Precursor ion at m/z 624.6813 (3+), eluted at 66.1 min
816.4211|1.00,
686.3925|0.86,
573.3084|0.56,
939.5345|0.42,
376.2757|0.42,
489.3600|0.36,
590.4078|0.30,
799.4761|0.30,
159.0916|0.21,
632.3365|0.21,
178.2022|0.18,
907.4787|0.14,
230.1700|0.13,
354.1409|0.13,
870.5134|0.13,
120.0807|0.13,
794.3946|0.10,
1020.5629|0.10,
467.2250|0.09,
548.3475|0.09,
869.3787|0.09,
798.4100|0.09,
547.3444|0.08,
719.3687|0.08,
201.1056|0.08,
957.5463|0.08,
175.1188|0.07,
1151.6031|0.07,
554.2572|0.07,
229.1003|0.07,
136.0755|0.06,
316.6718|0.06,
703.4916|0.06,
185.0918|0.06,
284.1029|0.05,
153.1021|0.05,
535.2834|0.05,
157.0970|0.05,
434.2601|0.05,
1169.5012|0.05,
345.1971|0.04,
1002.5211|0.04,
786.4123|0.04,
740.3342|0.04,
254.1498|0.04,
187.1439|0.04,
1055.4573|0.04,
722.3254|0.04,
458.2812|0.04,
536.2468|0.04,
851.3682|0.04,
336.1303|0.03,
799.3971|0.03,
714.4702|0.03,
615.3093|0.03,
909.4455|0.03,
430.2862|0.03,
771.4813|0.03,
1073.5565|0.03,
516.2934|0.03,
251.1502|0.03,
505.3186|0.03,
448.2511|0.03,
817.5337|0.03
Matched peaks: int. PS-CO 157.10, y1 175.12, int. PS 185.09, cleaved tag 230.17, y6^2 316.67, b1 345.20, a2 430.29, y4 448.25, b2 458.28, y5 535.28, b3 573.31, y6-NH3 615.31, y6 632.34, b4 686.39, y7 719.37, a5 771.48, y8-H2O 798.41, y8-NH3 799.40, b5 799.48, y8 816.42, b6 870.51, b7-H2O 939.53, b7 957.55, y10 1002.52, y11 1073.56
Candidate: [TMT6plex]-DLDLLASVPSPSSVSR - 0.99
Elemental formula: C78[13C]4H139N20[15N]O28 | Explained intensity: 56% | Backbone bonds with an ion: 13 of 15 | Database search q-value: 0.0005 | Species: Mus musculus | Residues whose order the peaks leave open: S13-S15

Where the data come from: Species sampled: Mus musculus. Recorded for this sample: run type: fraction series; material: liver; genotype: Hlcs floxed; time: 24 h fasted; tmt mix: eGFP-injected control and iCre-injected Hlcs liver knockout; fraction: 5. Cleaved with trypsin. MS/MS on Orbitrap Fusion Lumos, fragmentation by HCD.